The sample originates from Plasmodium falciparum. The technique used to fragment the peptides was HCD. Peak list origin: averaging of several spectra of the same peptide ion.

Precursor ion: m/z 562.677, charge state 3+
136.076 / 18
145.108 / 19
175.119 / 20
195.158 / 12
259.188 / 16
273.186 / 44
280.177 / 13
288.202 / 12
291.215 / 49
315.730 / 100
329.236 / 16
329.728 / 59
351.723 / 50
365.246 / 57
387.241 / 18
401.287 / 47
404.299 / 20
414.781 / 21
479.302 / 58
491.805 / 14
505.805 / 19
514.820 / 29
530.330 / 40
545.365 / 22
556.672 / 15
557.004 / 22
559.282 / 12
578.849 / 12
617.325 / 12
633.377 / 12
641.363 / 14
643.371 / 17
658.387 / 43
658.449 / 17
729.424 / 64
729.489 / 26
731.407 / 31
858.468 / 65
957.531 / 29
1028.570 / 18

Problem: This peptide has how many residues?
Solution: Residue count: 12.

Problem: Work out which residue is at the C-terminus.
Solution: Arginine, R.

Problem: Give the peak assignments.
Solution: 175.119 = y1+, 288.202 = y2+, 401.287 = y3+, 530.330 = y4+, 658.387 = y5+, 729.424 = y6+, 858.468 = y7+, 957.531 = y8+, 1028.570 = y9+, 545.365 = b2+, 273.186 = b2++, 658.449 = b3+, 329.728 = b3++, 729.489 = b4+, 365.246 = b4++, 414.781 = b5++, 479.302 = b6++, 514.820 = b7++, 578.849 = b8++, 643.371 = b9++, 641.363 = y5-NH3+, 556.672 = precursor-H2O+++, 557.004 = precursor-NH3+++, 145.108 = intact tag

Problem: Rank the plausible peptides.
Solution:
  [iTRAQ4plex]-K[iTRAQ4plex]QIAVEAQEILR: 99%

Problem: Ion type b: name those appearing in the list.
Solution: b2, b3, b4, b5, b6, b7, b8 and b9.

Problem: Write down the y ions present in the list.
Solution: y1, y2, y3, y4, y5, y6, y7, y8 and y9.